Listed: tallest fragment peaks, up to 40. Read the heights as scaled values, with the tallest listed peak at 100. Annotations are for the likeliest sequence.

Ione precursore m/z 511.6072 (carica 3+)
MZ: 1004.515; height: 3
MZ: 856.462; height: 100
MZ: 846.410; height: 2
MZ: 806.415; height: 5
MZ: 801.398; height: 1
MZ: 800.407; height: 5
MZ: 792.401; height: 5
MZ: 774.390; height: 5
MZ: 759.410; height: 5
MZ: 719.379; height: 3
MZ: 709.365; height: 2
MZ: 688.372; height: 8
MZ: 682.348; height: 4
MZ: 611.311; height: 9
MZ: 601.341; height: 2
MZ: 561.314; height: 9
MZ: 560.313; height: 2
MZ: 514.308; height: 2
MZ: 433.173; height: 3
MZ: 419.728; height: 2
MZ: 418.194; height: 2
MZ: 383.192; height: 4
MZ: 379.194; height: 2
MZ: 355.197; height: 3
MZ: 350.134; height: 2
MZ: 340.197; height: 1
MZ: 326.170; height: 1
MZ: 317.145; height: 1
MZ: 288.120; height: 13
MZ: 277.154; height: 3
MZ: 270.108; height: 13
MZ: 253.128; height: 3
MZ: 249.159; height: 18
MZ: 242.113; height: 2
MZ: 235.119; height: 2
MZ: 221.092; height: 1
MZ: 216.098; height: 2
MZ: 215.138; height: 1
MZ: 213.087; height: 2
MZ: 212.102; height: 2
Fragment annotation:
856.462	y8
249.159	a2
288.120	int. GET
270.108	int. GET-H2O
688.372	y6
759.410	y7
277.154	b2
601.341	y5
514.308	y4
419.728	y8-H2O²⁺
350.134	int. YGE
212.102	int. PN
215.138	int. TI
340.197	int. PNK
221.092	int. YG
Candidate peptides:
1) IYGETIPASSPNKR (0.90)
PTMs: none
Elemental formula: C67H109N19O22
Theoretical neutral mass: 1531.7995 Da
Precursor error: +0.2 ppm
Bonds covered: 6 of 13
Protein's organism: Priestia megaterium
Probable second peptide in the scan: SGASASPFAAR, charge 2, m/z 511.26; its peaks: b3 216.098, y5 561.314, y7 719.379, y8 806.415

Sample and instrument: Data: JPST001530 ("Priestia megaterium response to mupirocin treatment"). Biological source: Priestia megaterium NBRC 15308 = ATCC 14581. Sample details: strain: NBRC 15308 (ATCC 14581). Proteins were digested with trypsin. Recorded on Q Exactive.